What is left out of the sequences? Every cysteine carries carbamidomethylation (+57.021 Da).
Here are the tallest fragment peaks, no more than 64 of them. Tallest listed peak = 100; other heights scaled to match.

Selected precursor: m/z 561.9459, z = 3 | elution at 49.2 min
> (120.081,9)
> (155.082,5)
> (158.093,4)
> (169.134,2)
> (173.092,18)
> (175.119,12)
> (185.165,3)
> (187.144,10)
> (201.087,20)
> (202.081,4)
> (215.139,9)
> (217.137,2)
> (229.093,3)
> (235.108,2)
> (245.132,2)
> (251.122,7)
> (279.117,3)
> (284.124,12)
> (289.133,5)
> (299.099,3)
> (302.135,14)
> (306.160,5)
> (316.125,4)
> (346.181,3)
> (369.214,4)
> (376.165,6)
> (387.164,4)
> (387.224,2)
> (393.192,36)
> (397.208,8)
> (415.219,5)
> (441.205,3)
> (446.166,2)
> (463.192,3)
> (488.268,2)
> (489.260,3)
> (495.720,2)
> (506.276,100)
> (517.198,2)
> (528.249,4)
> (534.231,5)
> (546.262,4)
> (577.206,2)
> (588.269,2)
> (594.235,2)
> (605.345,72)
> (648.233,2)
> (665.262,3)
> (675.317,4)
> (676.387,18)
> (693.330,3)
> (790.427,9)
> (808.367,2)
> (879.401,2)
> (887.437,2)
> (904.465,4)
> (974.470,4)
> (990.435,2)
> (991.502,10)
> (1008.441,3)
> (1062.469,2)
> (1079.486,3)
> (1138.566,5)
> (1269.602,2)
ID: AETLMFSNNAVISMR
Probability correct: 0.99
Also possible: none in contention
Modifications: none
Precursor mass error: +2.3 ppm
Intensity explained: 90%
Bonds covered: 13 of 14
Taxon: Homo sapiens
Observed mass: 1682.816 Da
Fragment ions: 120.081 is imm. F, 158.093 is y1-NH3, 173.092 is a2, 175.119 is y1, 187.144 is internal TL-CO, 201.087 is b2, 202.081 is internal SN, 215.139 is internal TL, 229.093 is internal NN, 235.108 is internal FS, 245.132 is y4-NH3(2+), 251.122 is internal MF-CO, 279.117 is internal MF, 284.124 is b3-H2O, 289.133 is y2-NH3, 302.135 is b3, 306.160 is y2, 316.125 is internal SNN, 346.181 is internal TLM, 376.165 is y3-NH3, 387.164 is internal SNNA, 387.224 is a4, 393.192 is y3, 397.208 is b4-H2O, 415.219 is b4, 463.192 is internal FSNN, 488.268 is y4-H2O, 506.276 is y4, 528.249 is b5-H2O, 546.262 is b5, 605.345 is y5, 675.317 is b6-H2O, 676.387 is y6, 693.330 is b6, 790.427 is y7, 887.437 is y8-NH3, 904.465 is y8, 974.470 is y9-NH3, 990.435 is b9-H2O, 991.502 is y9, 1008.441 is b9, 1062.469 is b10-NH3, 1079.486 is b10, 1138.566 is y10, 1269.602 is y11

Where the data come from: Sample species: Homo sapiens. Protease: trypsin. Fragmentation was carried out by HCD.